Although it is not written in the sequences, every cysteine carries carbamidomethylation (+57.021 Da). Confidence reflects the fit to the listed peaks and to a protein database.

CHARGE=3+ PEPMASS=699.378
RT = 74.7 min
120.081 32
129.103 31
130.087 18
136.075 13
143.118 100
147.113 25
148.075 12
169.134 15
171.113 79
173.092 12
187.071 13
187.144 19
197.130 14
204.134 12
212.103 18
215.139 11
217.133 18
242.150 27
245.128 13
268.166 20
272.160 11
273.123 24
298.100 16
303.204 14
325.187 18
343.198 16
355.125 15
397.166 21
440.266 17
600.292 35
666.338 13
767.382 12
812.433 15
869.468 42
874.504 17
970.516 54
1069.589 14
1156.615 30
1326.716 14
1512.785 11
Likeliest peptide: AVATLQGEGLSVTGIVCHVGK
Probability: 99%
PTMs: only the fixed ones
Intensity explained: 72%
Observed mass: 2095.112 Da
Peak assignments: 147.113 is y1, 204.134 is y2, 303.204 is y3, 440.266 is y4, 600.292 is y5, 869.468 is y8, 970.516 is y9, 1069.589 is y10, 1156.615 is y11, 1326.716 is y13, 1512.785 is y15, 171.113 is b2, 242.150 is b3, 343.198 is b4, 129.103 is y1-H2O, 130.087 is y1-NH3, 325.187 is b4-H2O, 143.118 is a2, 173.092 is internal AT, 187.071 is internal GE, 187.144 is internal TL-CO, 197.130 is internal TL-H2O, 215.139 is internal TL, 272.160 is internal VAT, 397.166 is internal VCH

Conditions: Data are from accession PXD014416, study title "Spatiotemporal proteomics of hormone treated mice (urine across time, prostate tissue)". The sample was sourced from Mus musculus. Sample details: material: prostate; treatment: untreated; time: 8 weeks. The proteins underwent trypsin digestion. Peptides were fragmented with HCD and the spectra were recorded on Q Exactive.